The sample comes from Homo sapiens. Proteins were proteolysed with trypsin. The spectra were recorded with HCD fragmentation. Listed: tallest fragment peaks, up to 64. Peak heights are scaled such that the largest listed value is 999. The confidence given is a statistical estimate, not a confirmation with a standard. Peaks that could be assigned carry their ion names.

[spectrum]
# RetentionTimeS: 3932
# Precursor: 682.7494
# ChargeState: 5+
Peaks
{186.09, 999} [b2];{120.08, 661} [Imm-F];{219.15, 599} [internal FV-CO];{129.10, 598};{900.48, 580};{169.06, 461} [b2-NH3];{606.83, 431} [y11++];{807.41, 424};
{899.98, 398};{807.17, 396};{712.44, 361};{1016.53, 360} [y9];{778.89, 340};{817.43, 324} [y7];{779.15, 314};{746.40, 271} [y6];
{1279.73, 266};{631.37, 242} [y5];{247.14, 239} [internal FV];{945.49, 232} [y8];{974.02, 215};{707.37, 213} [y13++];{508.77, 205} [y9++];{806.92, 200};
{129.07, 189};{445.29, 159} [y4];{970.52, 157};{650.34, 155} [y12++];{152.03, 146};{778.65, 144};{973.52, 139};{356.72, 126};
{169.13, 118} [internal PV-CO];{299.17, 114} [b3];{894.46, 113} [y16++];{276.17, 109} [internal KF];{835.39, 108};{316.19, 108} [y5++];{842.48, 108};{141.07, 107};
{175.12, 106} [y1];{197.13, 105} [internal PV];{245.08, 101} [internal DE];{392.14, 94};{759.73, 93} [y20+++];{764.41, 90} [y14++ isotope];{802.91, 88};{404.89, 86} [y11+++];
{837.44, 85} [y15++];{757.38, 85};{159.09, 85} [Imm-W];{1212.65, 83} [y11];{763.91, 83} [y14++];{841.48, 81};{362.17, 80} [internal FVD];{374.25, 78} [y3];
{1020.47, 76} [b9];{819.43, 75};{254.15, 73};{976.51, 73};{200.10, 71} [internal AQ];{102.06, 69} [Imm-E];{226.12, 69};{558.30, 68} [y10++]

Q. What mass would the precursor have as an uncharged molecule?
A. Evaluating 5 × (m/z − 1.00728) gives 3408.711 Da.

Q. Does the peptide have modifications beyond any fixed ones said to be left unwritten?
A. Modifications to report: none.

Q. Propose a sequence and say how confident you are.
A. GQLSDDEKFLFVDKNFINSPVAQADWAAKR
Estimated confidence: 0.99

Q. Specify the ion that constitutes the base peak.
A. Peak at m/z 186.09, assigned b2: the first 2 residues (GQ), charge 1+.

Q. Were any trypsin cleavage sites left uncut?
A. n = 3; after K8, K14 and K29.

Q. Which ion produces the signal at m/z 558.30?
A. m/z 558.30 is due to y10++, that is, the last 10 residues (VAQADWAAKR), charge 2+.

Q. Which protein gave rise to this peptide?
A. Myosin-11 (MYH11, P35749), residues 5 to 34.